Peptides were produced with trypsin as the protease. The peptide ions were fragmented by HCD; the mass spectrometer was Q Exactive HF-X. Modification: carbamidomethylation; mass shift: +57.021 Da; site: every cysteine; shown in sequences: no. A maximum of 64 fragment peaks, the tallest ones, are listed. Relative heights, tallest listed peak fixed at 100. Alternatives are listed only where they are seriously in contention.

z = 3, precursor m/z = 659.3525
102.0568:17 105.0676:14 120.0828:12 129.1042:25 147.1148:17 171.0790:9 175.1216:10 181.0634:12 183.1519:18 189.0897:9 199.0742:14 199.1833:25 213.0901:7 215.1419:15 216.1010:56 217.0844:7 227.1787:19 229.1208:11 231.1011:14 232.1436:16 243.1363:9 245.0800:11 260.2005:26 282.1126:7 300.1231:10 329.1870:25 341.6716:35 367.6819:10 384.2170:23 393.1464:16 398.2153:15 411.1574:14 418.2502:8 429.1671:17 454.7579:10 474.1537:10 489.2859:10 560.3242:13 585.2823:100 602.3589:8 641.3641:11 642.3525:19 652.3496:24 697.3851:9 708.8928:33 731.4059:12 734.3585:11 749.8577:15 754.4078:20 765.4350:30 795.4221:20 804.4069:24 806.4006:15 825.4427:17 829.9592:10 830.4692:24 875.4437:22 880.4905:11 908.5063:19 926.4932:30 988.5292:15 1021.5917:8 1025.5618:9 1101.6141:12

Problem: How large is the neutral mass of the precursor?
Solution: That works out to 1975.036 Da: (m/z − 1.00728) × 3.

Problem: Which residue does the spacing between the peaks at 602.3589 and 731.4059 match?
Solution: Gap of 129.0470 observed, consistent with residue mass 129.0426 for glutamate (E).

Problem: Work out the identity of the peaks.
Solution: 708.8928 y12++ | 765.4350 y13++ | 260.2005 y2 | 129.1042 y1-H2O | 652.3496 y11++ | 830.4692 y7 | 429.1671 b4-H2O | 102.0568 a1 | 147.1148 y1 | 199.0742 b2-H2O | 731.4059 y6 | 300.1231 b3-H2O | 829.9592 y14++ | 189.0897 a2 | 602.3589 y5 | 217.0844 b2

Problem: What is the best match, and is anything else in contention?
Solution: ESTELLDETKVEVQDLK (0.99)

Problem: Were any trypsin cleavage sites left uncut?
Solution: 1 found, after K10.